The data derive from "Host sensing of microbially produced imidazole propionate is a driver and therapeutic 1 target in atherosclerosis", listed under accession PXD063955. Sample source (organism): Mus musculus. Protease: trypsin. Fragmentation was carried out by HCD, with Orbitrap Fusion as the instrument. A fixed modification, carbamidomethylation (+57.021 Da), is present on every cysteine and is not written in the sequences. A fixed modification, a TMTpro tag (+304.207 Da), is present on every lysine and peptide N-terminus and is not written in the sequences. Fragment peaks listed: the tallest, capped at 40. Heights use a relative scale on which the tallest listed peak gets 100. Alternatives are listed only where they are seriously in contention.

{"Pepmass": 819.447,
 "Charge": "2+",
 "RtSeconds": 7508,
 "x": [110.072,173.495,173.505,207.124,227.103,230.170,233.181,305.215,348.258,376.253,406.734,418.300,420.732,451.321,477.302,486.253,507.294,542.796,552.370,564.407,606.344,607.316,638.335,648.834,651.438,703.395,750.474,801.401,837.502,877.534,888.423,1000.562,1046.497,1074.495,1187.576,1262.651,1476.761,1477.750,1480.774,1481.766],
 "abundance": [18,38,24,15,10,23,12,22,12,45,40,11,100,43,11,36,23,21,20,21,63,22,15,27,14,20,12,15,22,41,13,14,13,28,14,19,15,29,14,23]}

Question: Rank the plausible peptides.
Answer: {"AMMYSGELK": "high, 99%"}

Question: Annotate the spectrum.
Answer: 305.215: intact tag, 348.258: a1, 376.253: b1, 451.321: y1, 507.294: b2, 564.407: y2, 638.335: b3, 750.474: y4, 801.401: b4, 837.502: y5, 888.423: b5, 1000.562: y6, 1046.497: a7, 1074.495: b7, 1187.576: b8, 1262.651: y8
Probably co-isolated: ATEPHMLETYTPEVTK/3 at m/z 819.10, with 477.302: b2, 552.370: y2, 606.344: b3, 651.438: y3, 703.395: b4, 877.534: y5